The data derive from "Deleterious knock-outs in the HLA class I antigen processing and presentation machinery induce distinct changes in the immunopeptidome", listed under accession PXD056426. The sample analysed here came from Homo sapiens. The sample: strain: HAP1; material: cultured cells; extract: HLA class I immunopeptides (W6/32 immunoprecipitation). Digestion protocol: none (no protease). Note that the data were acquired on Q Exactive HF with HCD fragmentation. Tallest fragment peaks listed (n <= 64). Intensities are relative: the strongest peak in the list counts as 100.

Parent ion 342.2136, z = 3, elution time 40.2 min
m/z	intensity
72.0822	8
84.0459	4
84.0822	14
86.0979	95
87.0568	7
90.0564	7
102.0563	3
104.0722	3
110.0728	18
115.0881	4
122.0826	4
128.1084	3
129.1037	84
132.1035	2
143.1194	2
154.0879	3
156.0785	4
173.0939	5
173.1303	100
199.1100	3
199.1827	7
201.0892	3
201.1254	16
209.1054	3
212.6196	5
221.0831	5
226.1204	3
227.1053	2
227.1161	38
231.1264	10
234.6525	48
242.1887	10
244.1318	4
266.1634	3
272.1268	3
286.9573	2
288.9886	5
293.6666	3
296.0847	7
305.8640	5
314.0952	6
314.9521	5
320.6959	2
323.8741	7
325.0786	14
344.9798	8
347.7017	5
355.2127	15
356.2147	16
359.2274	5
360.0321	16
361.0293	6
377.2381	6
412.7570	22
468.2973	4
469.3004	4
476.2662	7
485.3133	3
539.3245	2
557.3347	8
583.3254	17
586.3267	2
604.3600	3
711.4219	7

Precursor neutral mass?
A neutral mass of 1023.619 Da follows from (m/z − 1.00728) × 3.

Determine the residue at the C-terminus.
It is alanine (A).

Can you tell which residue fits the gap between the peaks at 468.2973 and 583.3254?
Gap 115.0281: aspartate (D), residue mass 115.0269.

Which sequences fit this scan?
SLLKDLKHA
Match probability: 99%

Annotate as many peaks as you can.
  84.08 imm. K-NH3
  86.10 imm. L/I
  90.06 y1
  110.07 imm. H
  173.13 a2
  201.13 b2
  209.11 y2-H2O
  227.12 y2
  234.65 y4++
  242.19 internal LK
  244.13 internal KD
  266.16 internal KH
  347.70 y6-NH3++
  355.21 y3
  356.21 y6++
  412.76 y7++
  468.30 y4
  469.30 y8++
  485.31 internal KDLK
  539.32 b5-H2O
  557.33 b5
  583.33 y5
  711.42 y6

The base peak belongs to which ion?
The m/z 173.1303 peak is a2, meaning the first 2 residues (SL), charge 1+, minus CO.

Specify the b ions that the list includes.
b2 and b5.

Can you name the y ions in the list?
y1, y2, y3, y4, y5, y6, y7 and y8.